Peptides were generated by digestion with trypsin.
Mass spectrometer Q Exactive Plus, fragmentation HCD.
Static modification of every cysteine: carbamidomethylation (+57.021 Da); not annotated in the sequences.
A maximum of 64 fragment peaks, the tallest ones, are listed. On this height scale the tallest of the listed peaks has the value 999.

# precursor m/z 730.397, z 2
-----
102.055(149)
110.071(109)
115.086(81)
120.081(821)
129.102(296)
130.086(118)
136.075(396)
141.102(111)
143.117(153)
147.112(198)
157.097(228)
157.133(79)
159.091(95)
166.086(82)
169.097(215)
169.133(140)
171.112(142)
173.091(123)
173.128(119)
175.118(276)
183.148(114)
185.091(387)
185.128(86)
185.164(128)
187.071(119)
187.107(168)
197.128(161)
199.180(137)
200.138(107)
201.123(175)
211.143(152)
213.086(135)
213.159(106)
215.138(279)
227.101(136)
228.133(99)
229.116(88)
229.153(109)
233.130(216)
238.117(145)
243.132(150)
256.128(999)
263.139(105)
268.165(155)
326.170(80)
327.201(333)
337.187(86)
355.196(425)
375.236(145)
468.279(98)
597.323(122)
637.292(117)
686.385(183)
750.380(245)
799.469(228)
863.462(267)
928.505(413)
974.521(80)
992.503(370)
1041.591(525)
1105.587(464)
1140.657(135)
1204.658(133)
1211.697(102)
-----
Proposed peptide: SPAVLQ[+0.9840]LIM[+15.9949]DSLR
Certainty: 99%
Formula: C63H110N16O21S
Calculated mass: 1458.7752 Da
Share of listed intensity explained: 50%
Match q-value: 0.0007
Fragment matches: y1 175.118, y3 375.236, y5 637.292, y6 750.380, y7 863.462, y8 992.503, y9 1105.587, y10 1204.658, b2 185.091, b3 256.128, b4 355.196, b5 468.279, b6 597.323, y7-CH4SO 799.469, y8-CH4SO 928.505, y9-CH4SO 1041.591, y10-CH4SO 1140.657, y11-CH4SO 1211.697, b3-H2O 238.117, b4-H2O 337.187, a2 157.097, a3 228.133, a4 327.201, int PAV 268.165